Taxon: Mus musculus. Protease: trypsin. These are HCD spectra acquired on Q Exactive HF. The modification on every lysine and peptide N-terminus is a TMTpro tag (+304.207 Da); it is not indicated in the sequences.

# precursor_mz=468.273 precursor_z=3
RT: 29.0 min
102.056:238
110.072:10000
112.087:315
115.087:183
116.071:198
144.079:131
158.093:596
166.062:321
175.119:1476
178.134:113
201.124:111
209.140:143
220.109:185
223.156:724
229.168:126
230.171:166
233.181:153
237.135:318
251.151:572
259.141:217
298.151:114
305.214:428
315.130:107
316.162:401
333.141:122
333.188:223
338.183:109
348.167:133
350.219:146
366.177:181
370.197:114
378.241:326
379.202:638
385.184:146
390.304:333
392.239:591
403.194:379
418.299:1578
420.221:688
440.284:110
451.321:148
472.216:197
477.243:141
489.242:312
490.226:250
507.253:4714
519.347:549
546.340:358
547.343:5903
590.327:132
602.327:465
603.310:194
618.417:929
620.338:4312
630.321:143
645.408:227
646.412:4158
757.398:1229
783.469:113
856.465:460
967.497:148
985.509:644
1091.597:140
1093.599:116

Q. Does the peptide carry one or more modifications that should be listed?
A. No, there is none to report.

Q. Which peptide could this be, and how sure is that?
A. LEVHLSSGTR, probability 99%

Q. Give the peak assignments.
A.
175.119	y1
333.188	y3
420.221	y4
507.253	y5
620.338	y6
757.398	y7
379.202	y7(2+)
856.465	y8
985.509	y9
418.299	b1
547.343	b2
646.412	b3
783.469	b4
392.239	b4(2+)
158.093	y1-NH3
259.141	y2-NH3
316.162	y3-NH3
403.194	y4-NH3
489.242	y5-H2O
490.226	y5-NH3
602.327	y6-H2O
603.310	y6-NH3
370.197	y7-H2O(2+)
967.497	y9-H2O
390.304	a1
519.347	a2
618.417	a3
201.124	LS internal
209.140	VH-CO internal
223.156	HL-CO internal
237.135	VH internal
251.151	HL internal
333.141	SSGT internal
338.183	HLS internal
348.167	EVH-H2O internal
350.219	VHL internal
366.177	EVH internal
102.056	Imm-E
110.072	Imm-H
112.087	Imm-R-NH3
305.214	whole tag

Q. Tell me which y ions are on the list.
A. y1, y3, y4, y5, y6, y7, y8 and y9.

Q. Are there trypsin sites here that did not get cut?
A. Missed cleavages: none.

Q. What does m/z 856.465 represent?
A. The peak at m/z 856.465 is y8: the last 8 residues (VHLSSGTR), charge 1+.

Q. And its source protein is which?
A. Laminin subunit alpha-2 (Lama2, Q60675), residues 2591 to 2600.